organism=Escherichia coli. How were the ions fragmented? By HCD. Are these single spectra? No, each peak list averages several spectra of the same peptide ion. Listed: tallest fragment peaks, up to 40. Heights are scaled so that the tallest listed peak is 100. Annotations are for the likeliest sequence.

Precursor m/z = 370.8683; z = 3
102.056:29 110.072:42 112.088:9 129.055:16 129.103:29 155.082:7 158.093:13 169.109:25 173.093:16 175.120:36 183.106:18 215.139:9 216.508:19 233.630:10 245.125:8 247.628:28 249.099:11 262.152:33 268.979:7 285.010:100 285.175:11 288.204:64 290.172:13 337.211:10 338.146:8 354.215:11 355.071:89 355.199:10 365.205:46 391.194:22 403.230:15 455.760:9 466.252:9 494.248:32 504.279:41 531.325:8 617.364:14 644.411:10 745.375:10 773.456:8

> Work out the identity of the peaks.
  175.120 y1
  288.204 y2
  403.230 y3
  531.325 y4
  644.411 y5
  773.456 y6
  455.760 y7 2+
  338.146 b3
  158.093 y1-NH3
  173.093 a2
  102.056 E immonium
  110.072 H immonium
  112.088 R-NH3 immonium

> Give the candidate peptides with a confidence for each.
AEHEIKDIR
Assignment confidence: 0.99

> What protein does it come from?
HTH-type transcriptional regulator MalT (malT, P06993), residues 435 to 443.

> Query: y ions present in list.
y1, y2, y3, y4, y5, y6 and y7.

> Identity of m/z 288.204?
The signal at m/z 288.204 is annotated y2: the last 2 residues (IR), charge 1+.

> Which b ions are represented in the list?
b3.